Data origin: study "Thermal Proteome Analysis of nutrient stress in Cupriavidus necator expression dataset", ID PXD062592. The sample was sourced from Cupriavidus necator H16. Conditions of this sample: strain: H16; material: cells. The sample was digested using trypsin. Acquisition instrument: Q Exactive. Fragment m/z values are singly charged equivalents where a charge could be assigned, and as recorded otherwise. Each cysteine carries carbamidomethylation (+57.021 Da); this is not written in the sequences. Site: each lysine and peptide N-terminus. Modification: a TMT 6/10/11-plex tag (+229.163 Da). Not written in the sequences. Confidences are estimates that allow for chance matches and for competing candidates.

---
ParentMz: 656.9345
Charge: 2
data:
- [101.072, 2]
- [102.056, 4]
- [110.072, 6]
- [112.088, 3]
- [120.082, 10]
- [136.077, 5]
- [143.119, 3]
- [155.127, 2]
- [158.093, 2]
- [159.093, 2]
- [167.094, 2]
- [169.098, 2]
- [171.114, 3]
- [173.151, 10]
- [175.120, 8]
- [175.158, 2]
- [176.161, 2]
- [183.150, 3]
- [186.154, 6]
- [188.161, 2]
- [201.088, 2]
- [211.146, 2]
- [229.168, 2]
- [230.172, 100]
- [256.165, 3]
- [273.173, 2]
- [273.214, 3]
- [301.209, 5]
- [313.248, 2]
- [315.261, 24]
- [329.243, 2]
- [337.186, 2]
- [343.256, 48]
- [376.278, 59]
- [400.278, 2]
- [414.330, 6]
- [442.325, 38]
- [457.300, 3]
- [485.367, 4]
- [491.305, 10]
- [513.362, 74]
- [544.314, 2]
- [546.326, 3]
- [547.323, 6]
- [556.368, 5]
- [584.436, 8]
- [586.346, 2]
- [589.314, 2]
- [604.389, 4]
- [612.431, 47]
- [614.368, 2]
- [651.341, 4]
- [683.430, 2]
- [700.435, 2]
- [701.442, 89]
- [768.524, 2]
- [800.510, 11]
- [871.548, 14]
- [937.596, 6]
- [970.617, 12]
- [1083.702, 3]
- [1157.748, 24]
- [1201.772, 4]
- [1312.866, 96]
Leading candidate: LVAVPLDK [99%]
Monoisotopic mass: 1311.8532 Da
Mass error: +1.0 ppm
Intensity explained: 81%
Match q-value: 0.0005
Observed mass: 1311.854 Da
Matched peaks: internal VA-CO (143.119), internal VA (171.114), internal PL-CO (183.150), internal PL (211.146), cleaved tag (230.172), a1 (315.261), b1 (343.256), y1 (376.278), a2 (414.330), b2 (442.325), a3 (485.367), y2 (491.305), b3 (513.362), a4 (584.436), y3 (604.389), b4 (612.431), y4-H2O (683.430), y4 (701.442), y5 (800.510), y6 (871.548), b7 (937.596), y7 (970.617), p (1312.866)